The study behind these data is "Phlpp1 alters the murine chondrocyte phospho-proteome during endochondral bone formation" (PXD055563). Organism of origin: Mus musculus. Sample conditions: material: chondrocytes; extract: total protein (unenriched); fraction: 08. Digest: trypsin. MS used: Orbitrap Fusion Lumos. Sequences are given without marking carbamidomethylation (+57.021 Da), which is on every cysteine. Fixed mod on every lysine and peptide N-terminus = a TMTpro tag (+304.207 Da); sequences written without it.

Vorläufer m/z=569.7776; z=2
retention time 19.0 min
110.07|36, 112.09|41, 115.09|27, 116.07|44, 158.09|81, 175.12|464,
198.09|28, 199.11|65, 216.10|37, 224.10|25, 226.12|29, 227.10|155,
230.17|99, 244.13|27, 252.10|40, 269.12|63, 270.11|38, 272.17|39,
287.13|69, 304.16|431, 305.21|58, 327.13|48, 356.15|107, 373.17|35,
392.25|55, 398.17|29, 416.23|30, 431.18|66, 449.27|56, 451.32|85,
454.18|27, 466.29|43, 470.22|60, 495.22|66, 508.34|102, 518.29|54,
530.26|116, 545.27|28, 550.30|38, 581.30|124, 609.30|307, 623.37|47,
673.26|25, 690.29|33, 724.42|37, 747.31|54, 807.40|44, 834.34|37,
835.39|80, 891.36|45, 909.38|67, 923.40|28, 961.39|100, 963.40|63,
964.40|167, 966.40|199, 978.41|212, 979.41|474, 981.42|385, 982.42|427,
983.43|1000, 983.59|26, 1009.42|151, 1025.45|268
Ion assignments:
* 175.12 = y1+ +R
* 304.16 = y2+ +E
* 530.26 = y4+ +PE
* 690.29 = y5+ +C
* 747.31 = y6+ +G
* 392.25 = b1+ +S
* 449.27 = b2+ +G
* 609.30 = b3+ +C
* 835.39 = b5+ +PE
* 158.09 = y1-NH3+
* 287.13 = y2-NH3+
* 673.26 = y5-NH3+
* 581.30 = a3+
* 807.40 = a5+
* 356.15 = internal-PEE
* 112.09 = immonium R-NH3
* 305.21 = whole tag
Ranked matches: {"SGCPEER": "99%"}
Intensity explained: 29%
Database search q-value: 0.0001
Protein match: Rab3 GTPase-activating protein catalytic subunit (Rab3gap1, Q80UJ7)
Protein's organism: Mus musculus
Observed mass: 1137.541 Da
Order not shown by the fragments: P4-E5